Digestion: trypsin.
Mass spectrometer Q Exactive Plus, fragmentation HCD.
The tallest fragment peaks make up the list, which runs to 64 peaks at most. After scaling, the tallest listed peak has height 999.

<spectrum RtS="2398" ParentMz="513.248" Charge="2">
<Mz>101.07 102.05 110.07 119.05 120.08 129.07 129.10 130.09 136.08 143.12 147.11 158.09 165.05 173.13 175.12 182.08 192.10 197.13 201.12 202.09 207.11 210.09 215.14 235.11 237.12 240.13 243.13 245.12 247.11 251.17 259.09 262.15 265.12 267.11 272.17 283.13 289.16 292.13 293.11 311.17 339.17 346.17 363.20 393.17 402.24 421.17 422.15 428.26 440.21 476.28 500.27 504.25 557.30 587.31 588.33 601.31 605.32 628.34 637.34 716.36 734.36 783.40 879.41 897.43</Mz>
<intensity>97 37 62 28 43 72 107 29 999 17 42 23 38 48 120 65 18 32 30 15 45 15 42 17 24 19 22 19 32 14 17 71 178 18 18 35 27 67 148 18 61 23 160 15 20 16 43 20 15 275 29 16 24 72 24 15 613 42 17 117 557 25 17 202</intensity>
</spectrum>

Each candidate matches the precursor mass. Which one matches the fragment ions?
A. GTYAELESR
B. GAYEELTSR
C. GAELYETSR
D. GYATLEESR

GAYEELTSR, labeled B.

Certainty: secure, 99%
Interpreted peaks: [(175.12, "y1+"), (262.15, "y2+"), (363.20, "y3+"), (476.28, "y4+"), (605.32, "y5+"), (734.36, "y6+"), (897.43, "y7+"), (129.07, "b2+"), (292.13, "b3+"), (421.17, "b4+"), (158.09, "y1-NH3+"), (245.12, "y2-NH3+"), (346.17, "y3-NH3+"), (587.31, "y5-H2O+"), (716.36, "y6-H2O+"), (440.21, "y7-H2O++"), (101.07, "a2+"), (393.17, "a4+"), (197.13, "internal-LT-H2O"), (207.11, "internal-AY-CO"), (215.14, "internal-LT"), (235.11, "internal-AY"), (243.13, "internal-EL"), (259.09, "internal-EE"), (265.12, "internal-YE-CO"), (293.11, "internal-YE"), (422.15, "internal-YEE"), (102.05, "immonium E"), (136.08, "immonium Y")]